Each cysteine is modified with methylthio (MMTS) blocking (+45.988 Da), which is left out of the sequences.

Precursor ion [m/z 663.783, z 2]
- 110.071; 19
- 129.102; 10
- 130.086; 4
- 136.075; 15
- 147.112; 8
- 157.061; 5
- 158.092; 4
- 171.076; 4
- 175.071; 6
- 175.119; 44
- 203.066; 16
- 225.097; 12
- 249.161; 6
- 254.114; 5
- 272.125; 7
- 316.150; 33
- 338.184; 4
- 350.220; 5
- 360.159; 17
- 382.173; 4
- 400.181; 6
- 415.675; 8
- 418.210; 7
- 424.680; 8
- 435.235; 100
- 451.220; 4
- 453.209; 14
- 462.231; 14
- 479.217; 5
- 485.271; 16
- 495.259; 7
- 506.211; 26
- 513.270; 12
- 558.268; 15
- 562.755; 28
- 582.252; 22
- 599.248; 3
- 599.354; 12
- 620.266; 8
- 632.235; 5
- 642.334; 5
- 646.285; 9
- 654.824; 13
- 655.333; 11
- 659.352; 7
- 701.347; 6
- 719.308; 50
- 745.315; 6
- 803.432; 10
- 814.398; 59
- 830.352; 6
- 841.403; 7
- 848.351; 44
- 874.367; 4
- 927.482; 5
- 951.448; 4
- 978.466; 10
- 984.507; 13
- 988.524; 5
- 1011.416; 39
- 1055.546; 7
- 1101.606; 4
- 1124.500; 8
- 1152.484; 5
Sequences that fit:
1) SDLYEHEYDR (99%)
Modifications: none; Theoretical neutral mass: 1325.5524 Da; Intensity explained: 48%; From protein: Protein SON (Son, F1MAQ7); Protein positions: 1545-1554; Organism: Rattus norvegicus; Measured neutral mass: 1325.551 Da; Order taken from the database: Y8-D9
Fragment assignments: 719.308 y5, 175.119 y1, 848.351 y6, 1011.416 y7, 316.150 b3, 562.755 y8^2, 506.211 y7^2, 582.252 y4, 110.071 immonium H, 360.159 y5^2, 203.066 b2, 136.075 immonium Y, 453.209 y3, 415.675 y6-H2O^2, 620.266 y9^2, 1124.500 y8, 424.680 y6^2, 745.315 b6, 175.071 a2, 479.217 b4, 158.092 y1-NH3, 451.220 a4

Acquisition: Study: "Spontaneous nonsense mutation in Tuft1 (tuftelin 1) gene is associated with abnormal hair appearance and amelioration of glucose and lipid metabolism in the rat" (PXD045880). Origin (species): Rattus norvegicus. Conditions of this sample: strain: BXH6 recombinant inbred; material: liver; genotype: wild type. Protease used: trypsin. Fragmentation: HCD; instrument: Orbitrap Exploris 480.